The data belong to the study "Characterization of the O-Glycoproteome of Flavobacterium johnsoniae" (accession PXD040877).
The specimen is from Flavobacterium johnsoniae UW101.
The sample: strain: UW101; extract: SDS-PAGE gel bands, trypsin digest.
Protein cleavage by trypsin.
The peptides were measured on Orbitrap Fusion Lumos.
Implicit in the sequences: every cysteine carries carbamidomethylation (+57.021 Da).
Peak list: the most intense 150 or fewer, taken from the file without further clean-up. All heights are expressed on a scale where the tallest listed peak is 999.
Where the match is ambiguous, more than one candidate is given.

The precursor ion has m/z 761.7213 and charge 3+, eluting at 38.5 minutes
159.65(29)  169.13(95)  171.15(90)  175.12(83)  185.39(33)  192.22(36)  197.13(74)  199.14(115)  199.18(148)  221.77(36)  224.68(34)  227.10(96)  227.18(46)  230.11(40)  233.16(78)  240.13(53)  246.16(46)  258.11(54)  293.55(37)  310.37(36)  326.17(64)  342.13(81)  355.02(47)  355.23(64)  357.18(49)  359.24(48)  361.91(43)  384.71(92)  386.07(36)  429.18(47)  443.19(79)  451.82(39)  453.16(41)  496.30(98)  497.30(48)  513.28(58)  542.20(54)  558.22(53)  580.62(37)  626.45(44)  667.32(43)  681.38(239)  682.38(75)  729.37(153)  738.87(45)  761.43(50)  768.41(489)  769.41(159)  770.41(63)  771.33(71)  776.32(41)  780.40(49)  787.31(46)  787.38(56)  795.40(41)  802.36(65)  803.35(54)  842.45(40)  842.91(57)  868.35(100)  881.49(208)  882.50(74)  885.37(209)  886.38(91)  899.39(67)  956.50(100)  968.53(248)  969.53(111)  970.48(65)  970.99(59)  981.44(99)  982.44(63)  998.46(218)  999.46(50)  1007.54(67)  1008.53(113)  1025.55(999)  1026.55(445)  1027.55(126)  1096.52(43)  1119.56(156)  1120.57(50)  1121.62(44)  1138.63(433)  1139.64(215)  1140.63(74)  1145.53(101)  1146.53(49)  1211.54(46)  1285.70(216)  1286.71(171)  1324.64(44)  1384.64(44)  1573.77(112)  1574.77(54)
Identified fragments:
175.12 → y1
246.16 → y2
359.24 → y3
496.30 → y4
681.38 → y6
768.41 → y7
384.71 → y7++
881.49 → y8
968.53 → y9
1025.55 → y10
513.28 → y10++
1138.63 → y11
1285.70 → y12
197.13 → b2
326.17 → b3
771.33 → b6
885.37 → b7
998.46 → b8
1145.53 → b9
1007.54 → y10-H2O
970.48 → y17-H2O++
868.35 → b7-NH3
981.44 → b8-NH3
1384.64 → b12-H2O
169.13 → a2
227.10 → PE internal
429.18 → PEW(+15.99) internal
558.22 → PEW(+15.99)E internal
497.30 → y4 13C
682.38 → y6 13C
769.41 → y7 13C
770.41 → y7 13C2
882.50 → y8 13C
886.38 → b7 13C
969.53 → y9 13C
970.99 → y17-H2O++ 13C
982.44 → b8-NH3 13C
999.46 → b8 13C
1026.55 → y10 13C
1027.55 → y10 13C2
1139.64 → y11 13C
1146.53 → b9 13C
1286.71 → y12 13C
Rank 1: VPEW(+15.99)ENNLFIGSLSGQHIAR
Conf.: 0.70
Not ruled out: none
Neutral mass: 2282.142 Da